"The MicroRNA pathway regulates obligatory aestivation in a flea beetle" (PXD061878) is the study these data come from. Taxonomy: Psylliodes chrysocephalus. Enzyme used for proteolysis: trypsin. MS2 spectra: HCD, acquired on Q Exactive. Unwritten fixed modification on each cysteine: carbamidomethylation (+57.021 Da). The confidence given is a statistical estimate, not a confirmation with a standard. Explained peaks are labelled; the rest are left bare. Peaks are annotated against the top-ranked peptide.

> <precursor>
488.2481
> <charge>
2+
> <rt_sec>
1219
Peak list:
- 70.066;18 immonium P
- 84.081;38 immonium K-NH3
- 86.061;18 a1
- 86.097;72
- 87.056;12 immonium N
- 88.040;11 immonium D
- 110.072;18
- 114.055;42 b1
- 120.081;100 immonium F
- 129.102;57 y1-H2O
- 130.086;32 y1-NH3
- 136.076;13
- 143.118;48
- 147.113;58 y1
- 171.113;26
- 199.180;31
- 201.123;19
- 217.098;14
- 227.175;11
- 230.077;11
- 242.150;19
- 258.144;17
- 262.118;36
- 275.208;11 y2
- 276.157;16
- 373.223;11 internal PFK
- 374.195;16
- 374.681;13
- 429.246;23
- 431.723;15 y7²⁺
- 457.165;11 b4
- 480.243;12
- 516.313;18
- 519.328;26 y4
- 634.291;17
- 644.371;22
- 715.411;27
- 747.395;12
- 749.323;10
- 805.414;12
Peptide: (+42.01)-ADNNPFKK, 99%
Modifications: acetylation on the N-terminus
Calculated mass: 974.4821 Da
Backbone bonds with an ion: 4 of 7
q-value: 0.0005
Protein match: Cytoplasmic aconitate hydratase (PSYICH_LOCUS13773, A0A9P0DBD9)
Organism: Psylliodes chrysocephalus
Observed mass: 974.482 Da
Order not fixed by the main ion series: D2-N4, P5-F6